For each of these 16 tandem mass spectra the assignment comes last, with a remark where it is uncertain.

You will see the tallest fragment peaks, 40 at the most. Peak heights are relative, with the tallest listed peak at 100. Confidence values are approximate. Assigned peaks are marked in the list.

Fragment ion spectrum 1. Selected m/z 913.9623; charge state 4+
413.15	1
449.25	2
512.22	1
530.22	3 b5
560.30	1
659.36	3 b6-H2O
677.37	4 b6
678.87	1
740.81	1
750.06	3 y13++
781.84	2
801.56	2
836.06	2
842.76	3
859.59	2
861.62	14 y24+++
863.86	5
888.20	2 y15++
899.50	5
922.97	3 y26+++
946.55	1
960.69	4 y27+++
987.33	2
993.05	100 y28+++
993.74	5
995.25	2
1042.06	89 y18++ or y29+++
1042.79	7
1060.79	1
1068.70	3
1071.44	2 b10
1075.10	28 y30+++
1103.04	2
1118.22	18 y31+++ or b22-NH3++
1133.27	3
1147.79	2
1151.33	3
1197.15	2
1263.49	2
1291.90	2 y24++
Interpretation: SDVEVFPIALGTNAVGGHNLYPNLDEEQGKDVVR - 0.90

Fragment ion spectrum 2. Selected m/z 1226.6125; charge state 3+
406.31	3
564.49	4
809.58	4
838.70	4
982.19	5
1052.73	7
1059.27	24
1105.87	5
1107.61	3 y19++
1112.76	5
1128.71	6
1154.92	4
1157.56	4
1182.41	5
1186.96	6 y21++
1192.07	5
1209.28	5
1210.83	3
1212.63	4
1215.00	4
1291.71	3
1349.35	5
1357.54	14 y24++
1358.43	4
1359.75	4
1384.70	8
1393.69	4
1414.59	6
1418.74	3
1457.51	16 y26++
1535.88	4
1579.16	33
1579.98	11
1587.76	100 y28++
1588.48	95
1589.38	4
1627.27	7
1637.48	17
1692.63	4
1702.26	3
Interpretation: NYQVPYSINLNGTSTNILSNLSFSNKPWTNYK - 0.60 or other - 0.40

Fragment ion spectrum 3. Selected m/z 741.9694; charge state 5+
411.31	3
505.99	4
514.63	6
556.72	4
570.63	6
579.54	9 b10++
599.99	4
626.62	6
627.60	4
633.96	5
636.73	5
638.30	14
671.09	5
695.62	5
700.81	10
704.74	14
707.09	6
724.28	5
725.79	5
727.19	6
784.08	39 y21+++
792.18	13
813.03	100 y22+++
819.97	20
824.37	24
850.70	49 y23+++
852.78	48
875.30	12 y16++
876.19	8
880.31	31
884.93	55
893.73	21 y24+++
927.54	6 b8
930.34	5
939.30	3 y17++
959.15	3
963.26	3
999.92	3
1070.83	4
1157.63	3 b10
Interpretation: GLEIEKQETELSDDELQEAIDHSLGHLAEMVVK - 0.90

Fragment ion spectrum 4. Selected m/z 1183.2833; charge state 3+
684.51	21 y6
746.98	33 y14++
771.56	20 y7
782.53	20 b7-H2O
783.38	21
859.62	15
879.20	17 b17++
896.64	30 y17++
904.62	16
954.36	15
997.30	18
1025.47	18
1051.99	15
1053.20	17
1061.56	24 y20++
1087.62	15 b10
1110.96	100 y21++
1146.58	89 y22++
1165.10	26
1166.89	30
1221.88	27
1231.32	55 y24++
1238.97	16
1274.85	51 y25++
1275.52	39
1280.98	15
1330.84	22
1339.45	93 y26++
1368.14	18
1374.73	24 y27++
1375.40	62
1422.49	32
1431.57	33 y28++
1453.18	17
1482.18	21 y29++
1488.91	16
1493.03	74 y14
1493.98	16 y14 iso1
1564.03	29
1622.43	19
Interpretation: ATSYYTLAESLGAVESLISVPALMTHASIPADIR - 0.90

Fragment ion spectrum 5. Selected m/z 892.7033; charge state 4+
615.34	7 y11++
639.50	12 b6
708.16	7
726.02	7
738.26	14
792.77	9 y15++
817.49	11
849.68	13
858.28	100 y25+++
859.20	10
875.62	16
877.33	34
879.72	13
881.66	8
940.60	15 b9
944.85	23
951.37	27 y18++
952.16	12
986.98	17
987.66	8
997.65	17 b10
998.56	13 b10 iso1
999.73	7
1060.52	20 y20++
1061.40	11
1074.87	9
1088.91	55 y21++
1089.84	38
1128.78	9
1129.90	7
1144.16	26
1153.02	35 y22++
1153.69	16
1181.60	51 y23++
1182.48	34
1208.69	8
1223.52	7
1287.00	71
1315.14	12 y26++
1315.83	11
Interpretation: HTDGVEVTTGPLGQGFAMSVGLALAEDHLAGKFNK - 0.90

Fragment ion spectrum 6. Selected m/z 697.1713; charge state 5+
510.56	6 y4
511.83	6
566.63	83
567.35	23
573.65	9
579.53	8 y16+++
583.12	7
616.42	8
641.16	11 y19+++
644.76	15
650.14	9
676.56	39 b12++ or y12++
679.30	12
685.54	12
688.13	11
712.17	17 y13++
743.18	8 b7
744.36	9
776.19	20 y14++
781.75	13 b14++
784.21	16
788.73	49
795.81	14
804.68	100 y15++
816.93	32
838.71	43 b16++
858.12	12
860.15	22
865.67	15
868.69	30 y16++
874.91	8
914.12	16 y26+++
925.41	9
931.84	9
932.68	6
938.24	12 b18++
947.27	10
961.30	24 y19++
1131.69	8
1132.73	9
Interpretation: FALPNAEVMIHQPLGGAQGQATEIEIAANHILK - 0.90

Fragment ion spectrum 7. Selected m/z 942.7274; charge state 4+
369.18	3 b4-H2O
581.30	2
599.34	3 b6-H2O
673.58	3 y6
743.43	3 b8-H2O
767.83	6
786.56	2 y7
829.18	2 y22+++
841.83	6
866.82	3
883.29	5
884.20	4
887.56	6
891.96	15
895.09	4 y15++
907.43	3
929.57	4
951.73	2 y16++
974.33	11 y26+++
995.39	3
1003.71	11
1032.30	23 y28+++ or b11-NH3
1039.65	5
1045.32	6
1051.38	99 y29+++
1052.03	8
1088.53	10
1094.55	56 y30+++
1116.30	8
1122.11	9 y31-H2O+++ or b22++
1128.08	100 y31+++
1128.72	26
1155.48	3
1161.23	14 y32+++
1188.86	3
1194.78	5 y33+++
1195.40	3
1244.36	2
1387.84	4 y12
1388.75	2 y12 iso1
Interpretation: GETVTEGSSSNAYAIKDGVIYTHPINNYILNGITR - 0.99

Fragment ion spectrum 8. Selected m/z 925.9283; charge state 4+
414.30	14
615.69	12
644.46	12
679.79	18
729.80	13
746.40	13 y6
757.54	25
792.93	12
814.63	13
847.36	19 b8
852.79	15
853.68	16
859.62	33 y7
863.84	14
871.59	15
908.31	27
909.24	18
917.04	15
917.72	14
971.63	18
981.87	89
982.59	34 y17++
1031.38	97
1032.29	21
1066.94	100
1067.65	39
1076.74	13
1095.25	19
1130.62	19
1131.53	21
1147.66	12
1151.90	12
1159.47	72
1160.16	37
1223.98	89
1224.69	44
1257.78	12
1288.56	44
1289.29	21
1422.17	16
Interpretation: TEGEAFDPNIHQAVVQDDNPDFESGEITQELQK - 0.60 or other - 0.40

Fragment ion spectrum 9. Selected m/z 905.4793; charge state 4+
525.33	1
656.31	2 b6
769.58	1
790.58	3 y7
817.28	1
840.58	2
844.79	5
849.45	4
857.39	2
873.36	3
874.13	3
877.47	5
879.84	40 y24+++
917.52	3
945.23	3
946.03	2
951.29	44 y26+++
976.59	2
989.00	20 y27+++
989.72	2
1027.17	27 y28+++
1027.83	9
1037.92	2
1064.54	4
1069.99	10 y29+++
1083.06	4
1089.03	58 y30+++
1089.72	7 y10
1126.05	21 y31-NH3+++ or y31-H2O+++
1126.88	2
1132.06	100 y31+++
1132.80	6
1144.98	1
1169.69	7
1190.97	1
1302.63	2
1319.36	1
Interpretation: ILEGQDITLPELGRELENITGHTIADSTGEIKR - 0.90

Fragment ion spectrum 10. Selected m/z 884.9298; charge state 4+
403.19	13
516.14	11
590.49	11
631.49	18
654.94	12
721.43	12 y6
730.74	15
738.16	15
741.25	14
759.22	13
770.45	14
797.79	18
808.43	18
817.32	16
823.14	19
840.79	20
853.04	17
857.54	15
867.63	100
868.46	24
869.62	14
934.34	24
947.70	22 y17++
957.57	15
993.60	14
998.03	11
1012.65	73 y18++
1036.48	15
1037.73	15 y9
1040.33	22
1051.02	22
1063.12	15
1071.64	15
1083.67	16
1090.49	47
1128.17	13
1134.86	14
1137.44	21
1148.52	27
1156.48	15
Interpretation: GITEADASINWALGLMNEGSQIIDNTTNLFGDR - 0.60 or other - 0.40

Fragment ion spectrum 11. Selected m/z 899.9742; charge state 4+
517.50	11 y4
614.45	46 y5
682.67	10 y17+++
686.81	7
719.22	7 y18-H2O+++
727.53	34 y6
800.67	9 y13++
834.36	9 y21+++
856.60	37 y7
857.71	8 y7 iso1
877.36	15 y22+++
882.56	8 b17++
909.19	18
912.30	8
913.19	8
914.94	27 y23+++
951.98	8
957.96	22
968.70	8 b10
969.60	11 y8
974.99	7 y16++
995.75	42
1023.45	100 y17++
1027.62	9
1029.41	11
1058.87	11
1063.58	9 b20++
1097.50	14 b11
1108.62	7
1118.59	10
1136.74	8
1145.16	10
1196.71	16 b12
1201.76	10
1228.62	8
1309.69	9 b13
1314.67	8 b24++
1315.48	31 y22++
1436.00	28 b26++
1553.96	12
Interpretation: GGVDLANEVLEVIDQPNSFKPLYELELPLEQK - 0.90

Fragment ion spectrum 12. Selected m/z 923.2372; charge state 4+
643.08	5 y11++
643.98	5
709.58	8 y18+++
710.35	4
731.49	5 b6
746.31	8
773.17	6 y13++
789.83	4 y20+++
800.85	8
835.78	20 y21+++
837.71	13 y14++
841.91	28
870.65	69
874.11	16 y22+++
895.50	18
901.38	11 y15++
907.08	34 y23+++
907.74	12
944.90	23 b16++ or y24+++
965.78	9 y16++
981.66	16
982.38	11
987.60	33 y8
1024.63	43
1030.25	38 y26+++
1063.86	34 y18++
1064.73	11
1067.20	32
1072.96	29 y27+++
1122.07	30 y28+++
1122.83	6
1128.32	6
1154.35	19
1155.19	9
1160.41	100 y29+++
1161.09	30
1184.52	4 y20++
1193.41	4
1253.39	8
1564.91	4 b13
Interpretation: LVDFQQQIVDHIQPVKQEFIPAERDEALVER - 0.99

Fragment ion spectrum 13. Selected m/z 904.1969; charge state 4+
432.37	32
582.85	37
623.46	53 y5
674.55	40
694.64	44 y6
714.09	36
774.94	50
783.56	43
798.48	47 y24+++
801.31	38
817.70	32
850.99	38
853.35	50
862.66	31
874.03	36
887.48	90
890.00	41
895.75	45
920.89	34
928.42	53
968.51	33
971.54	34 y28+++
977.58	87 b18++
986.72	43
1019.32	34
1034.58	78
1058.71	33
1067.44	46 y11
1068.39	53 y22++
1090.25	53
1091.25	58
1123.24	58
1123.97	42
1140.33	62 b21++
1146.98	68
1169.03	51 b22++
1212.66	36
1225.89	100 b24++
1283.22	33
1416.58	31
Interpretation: LGSTADASEFENKEPYDVLIVGGGPASGSAAIYTAR - 0.90

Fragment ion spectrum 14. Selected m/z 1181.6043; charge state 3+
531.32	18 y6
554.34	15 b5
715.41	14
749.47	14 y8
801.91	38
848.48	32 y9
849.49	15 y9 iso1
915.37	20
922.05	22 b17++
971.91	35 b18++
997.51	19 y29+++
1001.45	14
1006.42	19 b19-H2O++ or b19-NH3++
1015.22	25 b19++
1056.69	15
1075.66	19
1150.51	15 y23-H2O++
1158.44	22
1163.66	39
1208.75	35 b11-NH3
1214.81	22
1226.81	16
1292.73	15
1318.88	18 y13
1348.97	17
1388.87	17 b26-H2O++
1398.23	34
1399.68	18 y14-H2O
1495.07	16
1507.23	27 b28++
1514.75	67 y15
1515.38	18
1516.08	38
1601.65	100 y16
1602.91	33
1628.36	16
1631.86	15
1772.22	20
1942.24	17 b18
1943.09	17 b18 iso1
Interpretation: QVDPNKFLIGIGQTEMAVSPVNQDIVSMGANAAK - 0.90

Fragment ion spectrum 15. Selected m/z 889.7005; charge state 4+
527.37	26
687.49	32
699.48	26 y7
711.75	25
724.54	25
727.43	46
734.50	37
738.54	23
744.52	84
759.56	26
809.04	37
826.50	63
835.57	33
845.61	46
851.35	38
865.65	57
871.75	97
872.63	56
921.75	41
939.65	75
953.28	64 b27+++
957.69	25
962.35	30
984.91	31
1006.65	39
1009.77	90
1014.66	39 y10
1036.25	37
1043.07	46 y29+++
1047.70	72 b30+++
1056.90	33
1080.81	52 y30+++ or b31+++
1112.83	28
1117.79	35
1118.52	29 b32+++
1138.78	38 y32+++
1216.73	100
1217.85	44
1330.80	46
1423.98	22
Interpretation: AASSLTGDNATIPNHKDITDQLDYEGELGIVIGK - 0.90

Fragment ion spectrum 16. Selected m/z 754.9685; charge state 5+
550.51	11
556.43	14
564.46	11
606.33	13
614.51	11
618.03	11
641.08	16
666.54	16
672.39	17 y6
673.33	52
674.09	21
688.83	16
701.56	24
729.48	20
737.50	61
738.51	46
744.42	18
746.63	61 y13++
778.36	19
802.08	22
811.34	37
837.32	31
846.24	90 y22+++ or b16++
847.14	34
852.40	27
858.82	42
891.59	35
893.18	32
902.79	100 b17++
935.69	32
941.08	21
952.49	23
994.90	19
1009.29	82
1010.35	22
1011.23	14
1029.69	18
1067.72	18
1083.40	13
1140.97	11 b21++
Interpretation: DTGTGDTLC[+57.0215]GEKNDIILESMEFPEPVIHLSVEPK - 0.60 or other - 0.40

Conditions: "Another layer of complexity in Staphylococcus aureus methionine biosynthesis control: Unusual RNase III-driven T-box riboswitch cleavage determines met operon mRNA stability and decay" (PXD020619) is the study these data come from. Material from Staphylococcus aureus subsp. aureus str. Newman was analysed. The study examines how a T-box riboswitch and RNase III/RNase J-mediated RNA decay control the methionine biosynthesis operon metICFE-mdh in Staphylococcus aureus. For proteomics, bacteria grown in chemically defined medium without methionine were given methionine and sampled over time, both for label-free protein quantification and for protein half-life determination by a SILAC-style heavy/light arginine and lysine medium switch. Glass-bead lysis, TCEP reduction, iodoacetamide alkylation, tryptic in-solution digest, C18 ZipTip desalting; nanoLC (20 cm C18, 180 min acetonitrile gradient) on Orbitrap Elite/Velos Pro, full scan at 60,000 resolution, top-20 CID MS/MS in ion trap. Protein digestion was performed with trypsin. The fragment scans are low resolution (about ±0.5 m/z).